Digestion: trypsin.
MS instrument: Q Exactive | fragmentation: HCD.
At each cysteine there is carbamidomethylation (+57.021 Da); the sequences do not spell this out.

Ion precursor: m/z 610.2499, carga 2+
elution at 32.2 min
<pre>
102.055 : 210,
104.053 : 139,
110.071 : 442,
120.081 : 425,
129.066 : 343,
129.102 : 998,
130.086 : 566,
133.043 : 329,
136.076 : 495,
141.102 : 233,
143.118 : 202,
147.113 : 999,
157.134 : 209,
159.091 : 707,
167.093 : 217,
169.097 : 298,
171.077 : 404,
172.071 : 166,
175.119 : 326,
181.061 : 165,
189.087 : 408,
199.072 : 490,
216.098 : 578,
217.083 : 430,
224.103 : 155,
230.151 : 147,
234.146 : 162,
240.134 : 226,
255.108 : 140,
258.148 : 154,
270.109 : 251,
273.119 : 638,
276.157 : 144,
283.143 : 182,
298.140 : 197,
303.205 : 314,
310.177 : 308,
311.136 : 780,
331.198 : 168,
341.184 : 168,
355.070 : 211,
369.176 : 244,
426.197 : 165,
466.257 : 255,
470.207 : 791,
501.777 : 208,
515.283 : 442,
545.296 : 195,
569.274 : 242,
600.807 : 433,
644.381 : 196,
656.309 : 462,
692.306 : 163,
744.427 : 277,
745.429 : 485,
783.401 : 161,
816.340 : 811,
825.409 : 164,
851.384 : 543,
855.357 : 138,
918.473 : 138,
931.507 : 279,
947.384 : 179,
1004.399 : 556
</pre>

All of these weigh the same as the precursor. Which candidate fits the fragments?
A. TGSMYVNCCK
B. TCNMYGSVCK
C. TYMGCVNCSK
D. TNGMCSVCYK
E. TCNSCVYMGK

The answer is TNGMCSVCYK, option D.

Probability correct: 0.99
What each peak is:
147.113: y1
129.102: y1-18
816.340: y6
470.207: y3
273.119: b3
216.098: b2
130.086: y1-17
1004.399: y8
136.076: imm Y
199.072: b2-17
656.309: y5
133.043: imm C(cam)
310.177: y2
569.274: y4
947.384: y7
255.108: b3-18
104.053: imm M